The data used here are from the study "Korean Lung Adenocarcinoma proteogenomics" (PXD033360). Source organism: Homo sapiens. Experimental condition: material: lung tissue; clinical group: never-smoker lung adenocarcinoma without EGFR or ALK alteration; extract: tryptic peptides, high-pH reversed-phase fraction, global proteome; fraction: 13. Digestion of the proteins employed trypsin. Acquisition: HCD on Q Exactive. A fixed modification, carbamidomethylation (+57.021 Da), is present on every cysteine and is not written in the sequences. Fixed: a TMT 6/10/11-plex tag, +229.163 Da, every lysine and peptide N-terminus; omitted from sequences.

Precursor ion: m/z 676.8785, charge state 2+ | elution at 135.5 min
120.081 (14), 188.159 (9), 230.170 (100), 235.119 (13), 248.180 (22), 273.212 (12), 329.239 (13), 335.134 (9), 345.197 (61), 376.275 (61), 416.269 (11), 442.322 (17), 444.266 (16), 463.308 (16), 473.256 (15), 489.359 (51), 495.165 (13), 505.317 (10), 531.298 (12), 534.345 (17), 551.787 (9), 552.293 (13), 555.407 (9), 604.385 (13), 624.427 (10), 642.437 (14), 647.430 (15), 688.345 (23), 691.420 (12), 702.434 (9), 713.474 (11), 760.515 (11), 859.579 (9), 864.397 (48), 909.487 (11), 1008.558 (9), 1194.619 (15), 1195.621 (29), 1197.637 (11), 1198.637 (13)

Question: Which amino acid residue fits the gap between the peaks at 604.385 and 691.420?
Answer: Gap: 87.035 | Match: serine (S) | Residue mass: 87.032

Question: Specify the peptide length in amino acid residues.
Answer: Peptide length = 8 residues.

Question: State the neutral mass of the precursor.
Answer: 1351.742 Da = 2 × (m/z − 1.00728).

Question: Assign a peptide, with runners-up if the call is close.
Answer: DVSMSDLK
Match confidence: very high, 99%

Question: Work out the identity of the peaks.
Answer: 230.17 (cleaved tag), 345.20 (b1), 376.28 (y1), 489.36 (y2), 864.40 (b6), 444.27 (b2), 604.39 (y3), 531.30 (b3), 691.42 (y4), 416.27 (a2), 909.49 (y6), 1008.56 (y7)

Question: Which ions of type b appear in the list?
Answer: b1, b2, b3 and b6.

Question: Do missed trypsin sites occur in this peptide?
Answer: Missed sites: 0.

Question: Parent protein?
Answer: Exocyst complex component 6B (EXOC6B, Q9Y2D4), residues 196 to 203.